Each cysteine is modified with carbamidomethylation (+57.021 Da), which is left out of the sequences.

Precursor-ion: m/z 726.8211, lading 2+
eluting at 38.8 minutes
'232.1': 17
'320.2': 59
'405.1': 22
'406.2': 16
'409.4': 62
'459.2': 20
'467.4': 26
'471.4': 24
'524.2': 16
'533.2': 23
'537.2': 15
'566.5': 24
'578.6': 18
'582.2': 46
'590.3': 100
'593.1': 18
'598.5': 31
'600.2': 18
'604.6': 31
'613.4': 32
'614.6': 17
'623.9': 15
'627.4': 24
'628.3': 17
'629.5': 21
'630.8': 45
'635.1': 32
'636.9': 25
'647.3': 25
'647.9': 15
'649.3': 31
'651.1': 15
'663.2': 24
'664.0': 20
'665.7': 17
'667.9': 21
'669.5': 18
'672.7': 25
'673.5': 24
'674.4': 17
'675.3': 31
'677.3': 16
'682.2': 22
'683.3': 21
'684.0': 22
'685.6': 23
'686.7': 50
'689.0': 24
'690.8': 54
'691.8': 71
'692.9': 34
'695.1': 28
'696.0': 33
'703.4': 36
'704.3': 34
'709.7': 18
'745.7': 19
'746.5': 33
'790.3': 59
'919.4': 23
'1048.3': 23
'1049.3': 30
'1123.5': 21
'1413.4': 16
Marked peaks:
m/z 533.2: y4
m/z 590.3: y5 +G
m/z 703.4: y6 +L
m/z 790.3: y7 +S
m/z 919.4: y8 +E
m/z 598.5: y10^2 +M(ox)E
m/z 663.2: b5
m/z 405.1: b3 or y3
m/z 1048.3: b9 or y9
Top hit: WAM(ox)EESLGQTER
Probability correct: 98%
PTMs: oxidation on M3 | Monoisotopic mass: 1451.6351 Da | Precursor mass error: -5.1 ppm | Share of listed intensity explained: 19% | Cleavages seen: 6 of 11 | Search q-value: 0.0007 | Residues whose order the peaks leave open: W1-A2, M3-E4, Q9-R12

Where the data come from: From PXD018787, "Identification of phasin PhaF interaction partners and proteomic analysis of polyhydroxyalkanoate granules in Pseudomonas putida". Organism(s): Pseudomonas putida KT2440. Sample conditions: strain: KT2440; material: PHA granules; medium: M63 nitrogen-limited minimal medium with 15 mM sodium octanoate; time: 24 hours; extract: glycerol gradient granule isolation. Proteins were proteolysed with trypsin. Note that the data were acquired on LTQ Orbitrap Velos with CID fragmentation. Fragment masses are of low resolution, good to about 0.5 m/z.